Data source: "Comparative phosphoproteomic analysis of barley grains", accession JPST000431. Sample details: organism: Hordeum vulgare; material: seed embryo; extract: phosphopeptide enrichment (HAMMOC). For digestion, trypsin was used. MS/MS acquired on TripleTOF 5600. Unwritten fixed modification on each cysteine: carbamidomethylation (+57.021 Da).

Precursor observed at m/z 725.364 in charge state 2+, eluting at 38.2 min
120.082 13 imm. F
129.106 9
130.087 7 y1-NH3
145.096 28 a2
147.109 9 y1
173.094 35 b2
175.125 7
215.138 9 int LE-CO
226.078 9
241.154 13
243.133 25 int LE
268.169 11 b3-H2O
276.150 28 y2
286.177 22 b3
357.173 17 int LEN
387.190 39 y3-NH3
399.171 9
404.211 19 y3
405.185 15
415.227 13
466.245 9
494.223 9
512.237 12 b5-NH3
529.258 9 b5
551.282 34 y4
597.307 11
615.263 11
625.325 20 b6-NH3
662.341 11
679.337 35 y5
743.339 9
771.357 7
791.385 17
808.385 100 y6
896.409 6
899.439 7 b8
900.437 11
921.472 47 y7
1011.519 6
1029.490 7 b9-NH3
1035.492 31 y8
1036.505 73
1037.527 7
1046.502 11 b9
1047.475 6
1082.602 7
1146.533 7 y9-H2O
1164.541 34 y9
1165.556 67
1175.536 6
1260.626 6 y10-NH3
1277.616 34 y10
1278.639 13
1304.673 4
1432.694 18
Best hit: TALENLEQFQEK, 0.99
PTMs: none | Molecular formula: C63H100N16O23 | Calculated mass: 1448.7147 Da | Matched intensity: 63%